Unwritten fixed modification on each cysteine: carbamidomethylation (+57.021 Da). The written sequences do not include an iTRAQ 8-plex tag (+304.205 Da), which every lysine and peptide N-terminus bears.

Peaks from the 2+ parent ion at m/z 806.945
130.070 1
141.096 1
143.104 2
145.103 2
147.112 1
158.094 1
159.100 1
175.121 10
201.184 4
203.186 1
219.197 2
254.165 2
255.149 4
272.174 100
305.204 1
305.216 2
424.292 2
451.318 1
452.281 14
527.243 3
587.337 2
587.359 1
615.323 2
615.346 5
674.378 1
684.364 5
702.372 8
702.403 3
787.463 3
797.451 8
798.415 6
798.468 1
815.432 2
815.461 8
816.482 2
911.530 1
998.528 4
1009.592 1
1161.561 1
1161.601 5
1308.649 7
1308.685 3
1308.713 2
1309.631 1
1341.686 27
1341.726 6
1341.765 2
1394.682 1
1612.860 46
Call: FYSLPSLNDPR
Reliability: firm
PTMs: only the fixed ones | Bond coverage: 6 of 10 | Neutral mass: 1611.875 Da | Residues the ladder does not order: P5-D9
Assigned peaks:
y1 175.121
y2 272.174
y7 798.415
y9 998.528
y10 1161.601
b1 452.281
b2 615.346
b3 702.372
b4 815.461
b9 1341.686
y1-NH3 158.094
y2-NH3 255.149
b3-H2O 684.364
b4-H2O 797.451
a1 424.292
a2 587.359
a3 674.378
a4 787.463
parent 1612.860
int PSLND 527.243
cleaved tag 305.216

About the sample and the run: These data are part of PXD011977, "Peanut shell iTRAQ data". The sample derives from Arachis hypogaea. The sample: run type: fraction series; material: shell; extract: high-pH reversed-phase peptide fraction; itraq channels: mixed treatment conditions. Protein digestion was performed with trypsin. Acquisition was done on TripleTOF 5600.